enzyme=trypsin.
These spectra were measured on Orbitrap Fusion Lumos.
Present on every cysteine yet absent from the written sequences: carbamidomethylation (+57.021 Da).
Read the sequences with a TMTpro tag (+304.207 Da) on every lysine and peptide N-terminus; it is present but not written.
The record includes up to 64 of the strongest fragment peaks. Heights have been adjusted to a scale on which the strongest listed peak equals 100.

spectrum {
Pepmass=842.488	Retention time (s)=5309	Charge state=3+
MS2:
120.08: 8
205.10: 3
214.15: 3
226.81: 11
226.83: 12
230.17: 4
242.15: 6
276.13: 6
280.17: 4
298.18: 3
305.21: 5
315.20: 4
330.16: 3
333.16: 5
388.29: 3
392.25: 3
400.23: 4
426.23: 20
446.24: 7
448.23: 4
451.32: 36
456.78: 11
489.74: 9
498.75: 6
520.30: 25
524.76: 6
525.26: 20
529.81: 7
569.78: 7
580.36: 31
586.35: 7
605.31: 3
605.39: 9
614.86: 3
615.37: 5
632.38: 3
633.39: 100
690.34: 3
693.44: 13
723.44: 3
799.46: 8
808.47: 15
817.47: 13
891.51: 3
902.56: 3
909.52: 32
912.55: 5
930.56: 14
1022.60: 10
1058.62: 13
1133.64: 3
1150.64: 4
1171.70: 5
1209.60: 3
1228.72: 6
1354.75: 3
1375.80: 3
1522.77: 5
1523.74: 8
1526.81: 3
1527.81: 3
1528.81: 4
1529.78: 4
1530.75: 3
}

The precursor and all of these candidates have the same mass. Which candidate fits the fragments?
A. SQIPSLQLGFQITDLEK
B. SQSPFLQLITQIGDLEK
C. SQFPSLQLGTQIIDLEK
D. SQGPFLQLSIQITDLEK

A, sequence SQIPSLQLGFQITDLEK. The b and y ion matches total 16 for A, 6 for B, 7 for C and 11 for D.

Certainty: 99%
Peak assignments:
633.39	b3
451.32	y1
909.52	y5
580.36	y2
520.30	b2
426.23	int. QIPS
808.47	y4
930.56	b6
693.44	y3
1058.62	b7
817.47	b5
1022.60	y6
605.39	a3
799.46	b5-H2O
120.08	Imm-F
446.24	int. QLGF
276.13	int. FQ
242.15	int. QI
1228.72	b9
1171.70	b8
912.55	b6-H2O
333.16	int. GFQ
305.21	cleaved tag
280.17	int. IPS-H2O
392.25	b1
902.56	a6
891.51	y5-H2O
1375.80	b10
330.16	int. ITD
1133.64	y7-NH3
205.10	int. GF
298.18	int. IPS
214.15	int. QI-CO
1354.75	y9